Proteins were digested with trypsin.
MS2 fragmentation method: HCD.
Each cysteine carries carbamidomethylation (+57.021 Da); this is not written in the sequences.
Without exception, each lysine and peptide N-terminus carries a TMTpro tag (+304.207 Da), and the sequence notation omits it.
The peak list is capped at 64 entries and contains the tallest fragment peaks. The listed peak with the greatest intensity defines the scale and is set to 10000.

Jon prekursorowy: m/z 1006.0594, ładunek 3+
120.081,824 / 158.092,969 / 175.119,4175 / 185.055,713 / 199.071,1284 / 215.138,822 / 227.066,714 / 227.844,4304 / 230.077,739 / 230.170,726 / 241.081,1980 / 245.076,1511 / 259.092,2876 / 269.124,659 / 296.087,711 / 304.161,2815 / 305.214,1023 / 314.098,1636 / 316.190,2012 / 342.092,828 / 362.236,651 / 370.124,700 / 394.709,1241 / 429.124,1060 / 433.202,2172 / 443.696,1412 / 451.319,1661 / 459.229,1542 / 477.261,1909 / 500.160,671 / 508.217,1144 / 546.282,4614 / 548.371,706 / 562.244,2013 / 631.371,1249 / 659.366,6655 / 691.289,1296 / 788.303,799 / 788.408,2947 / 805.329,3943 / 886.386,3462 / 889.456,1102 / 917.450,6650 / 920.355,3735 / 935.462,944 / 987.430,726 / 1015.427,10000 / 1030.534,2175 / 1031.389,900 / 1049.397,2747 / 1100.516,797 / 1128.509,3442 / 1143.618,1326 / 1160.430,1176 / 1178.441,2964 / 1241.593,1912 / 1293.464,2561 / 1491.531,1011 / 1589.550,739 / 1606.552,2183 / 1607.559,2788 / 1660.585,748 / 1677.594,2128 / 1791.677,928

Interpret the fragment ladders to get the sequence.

Neutral mass 3015.156 Da (precursor m/z 1006.0594, 3+).

y series, read from the C-terminus, starting from water plus a proton (19.018):
y1 175.119: +156.101 = R
y2 304.161: +129.042 = E
y3 433.202: +129.041 = E
y4 562.244: +129.042 = E
y5 691.289: +129.045 = E
y6 805.329: +114.040 = N
y7 920.355: +115.026 = D
y8 1049.397: +129.042 = E
y9 1178.441: +129.044 = E
y10 1293.464: +115.023 = D
Subtract the last y ion from the whole peptide (MH+): 1722.70 = a stretch that the mass alone does not identify

Series: b; read from: N-terminus; start: a proton (1.007):
b1 362.236: +361.229 = G with the terminal +304.21
b2 477.261: +115.025 = D
b 886.386: +409.125 = a stretch that the mass alone does not identify
b 1015.427: +129.041 = E
b 1128.509: +113.082 = L/I
b 1241.593: +113.084 = L/I

The complement of y 1293.464 lies 482.11 from b 1241.593: a stretch that the mass alone does not identify

These steps get as far as GD(409.125 Da)ELL(482.11 Da)DEEDNEEEER, leaving the gaps open. L = Leu or Ile.

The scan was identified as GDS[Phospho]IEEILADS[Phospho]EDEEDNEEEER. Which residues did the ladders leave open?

S[Phospho]IE accounts for the 409.125 gap (calc. 409.125).
ADS[Phospho]E accounts for the 482.11 gap (calc. 482.105).
The whole peptide comes to 3015.160 Da, against 3015.156 measured.

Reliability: 0.99
Matched peaks:
1015.427 → b6
659.366 → b4-98
917.450 → b6-98
546.282 → b3-98
175.119 → y1
805.329 → y6
920.355 → y7
886.386 → b5
1128.509 → b7
1178.441 → y9
788.408 → b5-98
259.092 → int(EE)
304.161 → y2
1607.559 → y13-98 M+1
1049.397 → y8
1293.464 → y10
1606.552 → y13-98
1030.534 → b7-98
433.202 → y3
1677.594 → y14-98
562.244 → y4
241.081 → int(EE-18)
1241.593 → b8
477.261 → b2
245.076 → int(ED)
1143.618 → b8-98
691.289 → y5
1160.430 → y9-18
305.214 → tag ion
1491.531 → y12-98
158.092 → y1-17
1031.389 → y8-18
788.303 → y6-17
1100.516 → a7
230.077 → int(DN)
987.430 → a6
227.066 → int(ED-18)
362.236 → b1